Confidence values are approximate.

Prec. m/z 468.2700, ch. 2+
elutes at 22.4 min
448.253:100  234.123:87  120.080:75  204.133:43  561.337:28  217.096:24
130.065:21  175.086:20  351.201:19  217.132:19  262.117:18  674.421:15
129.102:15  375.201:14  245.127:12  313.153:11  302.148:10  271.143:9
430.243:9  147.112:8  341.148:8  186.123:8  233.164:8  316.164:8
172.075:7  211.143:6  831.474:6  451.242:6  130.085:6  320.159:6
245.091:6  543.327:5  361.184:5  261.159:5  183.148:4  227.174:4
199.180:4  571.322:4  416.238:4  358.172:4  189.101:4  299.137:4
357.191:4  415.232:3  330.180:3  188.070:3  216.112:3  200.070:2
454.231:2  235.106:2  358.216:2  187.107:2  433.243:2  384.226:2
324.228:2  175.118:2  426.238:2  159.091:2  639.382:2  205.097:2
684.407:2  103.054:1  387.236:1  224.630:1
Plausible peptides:
1. NFLLPFGK (99%)
Modified residues: none; Chemical formula: C47H70N10O10; Calculated mass: 934.5276 Da; Precursor error: -2.3 ppm; Intensity explained: 75%; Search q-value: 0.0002; Stretches of unproven order: N1-F2
Annotation: 147.11 [y1+ +K], 204.13 [y2+ +G], 351.20 [y3+ +F], 448.25 [y4+ +P], 224.63 [y4++], 561.34 [y5+ +L], 674.42 [y6+ +L], 262.12 [b2+ +NF], 375.20 [b3+ +L], 129.10 [y1-H2O+], 130.09 [y1-NH3+], 186.12 [y2-H2O+], 187.11 [y2-NH3+], 430.24 [y4-H2O+], 245.09 [b2-NH3+], 357.19 [b3-H2O+], 358.17 [b3-NH3+], 234.12 [a2+], 183.15 [internal-LP-CO], 199.18 [internal-LL-CO], 205.10 [internal-FG], 211.14 [internal-LP], 217.13 [internal-PF-CO], 227.17 [internal-LL], 233.16 [internal-FL-CO], 245.13 [internal-PF], 261.16 [internal-FL], 302.15 [internal-PFG], 324.23 [internal-LLP], 415.23 [internal-LPFG], 120.08 [imm(F)]

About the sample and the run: Cleavage enzyme: trypsin. How were the spectra acquired? On Q Exactive HF, using HCD.